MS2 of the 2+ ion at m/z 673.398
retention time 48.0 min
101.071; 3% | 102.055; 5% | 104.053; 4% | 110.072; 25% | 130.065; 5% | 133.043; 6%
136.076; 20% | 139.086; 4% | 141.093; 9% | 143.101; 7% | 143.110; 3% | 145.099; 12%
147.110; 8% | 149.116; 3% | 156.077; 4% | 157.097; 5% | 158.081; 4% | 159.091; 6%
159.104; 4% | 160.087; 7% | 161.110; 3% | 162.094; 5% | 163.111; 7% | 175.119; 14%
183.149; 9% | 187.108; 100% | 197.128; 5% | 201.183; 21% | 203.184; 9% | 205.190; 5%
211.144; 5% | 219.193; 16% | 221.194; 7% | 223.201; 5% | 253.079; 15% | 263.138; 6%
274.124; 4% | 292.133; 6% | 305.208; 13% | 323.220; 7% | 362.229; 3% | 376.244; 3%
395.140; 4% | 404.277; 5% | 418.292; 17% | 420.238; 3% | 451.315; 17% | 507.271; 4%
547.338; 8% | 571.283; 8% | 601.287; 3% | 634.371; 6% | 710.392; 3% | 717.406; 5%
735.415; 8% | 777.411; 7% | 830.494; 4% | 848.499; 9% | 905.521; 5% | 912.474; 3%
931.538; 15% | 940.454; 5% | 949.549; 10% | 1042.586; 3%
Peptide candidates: {"[iTRAQ8plex]-IESTLTPLPA": 0.99}
Modifications: an iTRAQ 8-plex tag on the N-terminus
Formula: C54[13C]7H104N13[15N]O19
Theoretical neutral mass: 1344.7807 Da
Bonds covered: 7 of 9
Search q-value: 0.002
Stretches of unproven order: P7-L8, P9-A10
Annotation:
y(2): 187.11
b(1): 418.29
b(6)-H2O: 931.54
b(6): 949.55
b(5): 848.50
b(2): 547.34
b(4): 735.42
b(3): 634.37
b(4)-H2O: 717.41
immonium E: 102.06
b(5)-H2O: 830.49

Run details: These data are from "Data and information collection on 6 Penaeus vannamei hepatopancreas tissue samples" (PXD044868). Organism: Penaeus vannamei. The sample: material: hepatopancreas; treatment: white spot syndrome virus infection; time: 12 h post infection. The protease used was trypsin. Tandem mass spectra were obtained on Q Exactive HF.